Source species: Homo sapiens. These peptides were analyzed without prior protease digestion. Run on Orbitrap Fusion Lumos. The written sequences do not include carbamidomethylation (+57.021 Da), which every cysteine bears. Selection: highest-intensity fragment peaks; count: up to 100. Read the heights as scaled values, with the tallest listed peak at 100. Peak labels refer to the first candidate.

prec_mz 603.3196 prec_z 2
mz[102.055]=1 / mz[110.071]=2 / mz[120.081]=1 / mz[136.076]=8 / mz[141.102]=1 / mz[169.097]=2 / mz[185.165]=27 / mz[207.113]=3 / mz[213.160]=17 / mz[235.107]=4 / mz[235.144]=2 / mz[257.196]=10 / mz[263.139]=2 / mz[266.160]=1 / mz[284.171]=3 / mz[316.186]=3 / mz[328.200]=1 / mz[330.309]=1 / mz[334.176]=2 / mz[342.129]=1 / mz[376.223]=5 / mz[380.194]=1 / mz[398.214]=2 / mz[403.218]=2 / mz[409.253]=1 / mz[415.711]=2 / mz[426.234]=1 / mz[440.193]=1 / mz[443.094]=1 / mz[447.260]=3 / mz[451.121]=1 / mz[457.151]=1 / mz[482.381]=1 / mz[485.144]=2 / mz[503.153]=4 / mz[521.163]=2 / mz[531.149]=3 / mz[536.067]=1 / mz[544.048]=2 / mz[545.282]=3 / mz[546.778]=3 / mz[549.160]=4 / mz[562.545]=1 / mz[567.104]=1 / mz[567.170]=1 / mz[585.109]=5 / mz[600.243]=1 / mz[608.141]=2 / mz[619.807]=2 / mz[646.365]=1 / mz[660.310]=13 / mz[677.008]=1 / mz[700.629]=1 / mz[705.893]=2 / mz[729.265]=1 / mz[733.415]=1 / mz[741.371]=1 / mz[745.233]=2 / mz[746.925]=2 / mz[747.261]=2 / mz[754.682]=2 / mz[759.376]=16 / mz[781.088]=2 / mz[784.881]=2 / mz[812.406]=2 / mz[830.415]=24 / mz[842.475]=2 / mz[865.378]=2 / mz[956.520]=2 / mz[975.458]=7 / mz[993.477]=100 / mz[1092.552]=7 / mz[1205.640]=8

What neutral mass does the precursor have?
1204.625 Da, obtained as 2 × (m/z − 1.00728).

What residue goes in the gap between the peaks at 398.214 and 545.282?
The interval measures 147.068 and matches phenylalanine (F), residue mass 147.068.

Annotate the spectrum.
* 110.07 = imm(H)
* 120.08 = imm(F)
* 136.08 = imm(Y)
* 185.17 = a2
* 207.11 = int YA-CO
* 213.16 = b2
* 235.11 = int YA
* 235.14 = int VY-CO
* 263.14 = int VY
* 266.16 = y2-H2O
* 284.17 = y2
* 334.18 = int VYA
* 376.22 = b3
* 380.19 = y6^2
* 398.21 = y3
* 415.71 = y7^2
* 447.26 = b4
* 545.28 = y4
* 546.78 = y9^2
* 660.31 = y5
* 741.37 = y6-H2O
* 759.38 = y6
* 812.41 = y7-H2O
* 830.42 = y7
* 975.46 = y8-H2O
* 993.48 = y8
* 1092.55 = y9

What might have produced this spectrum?
* IVYAVDFNHK (prob. 99%)

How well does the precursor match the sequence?
Since the calculated m/z is 603.3193, the error works out to +0.5 ppm.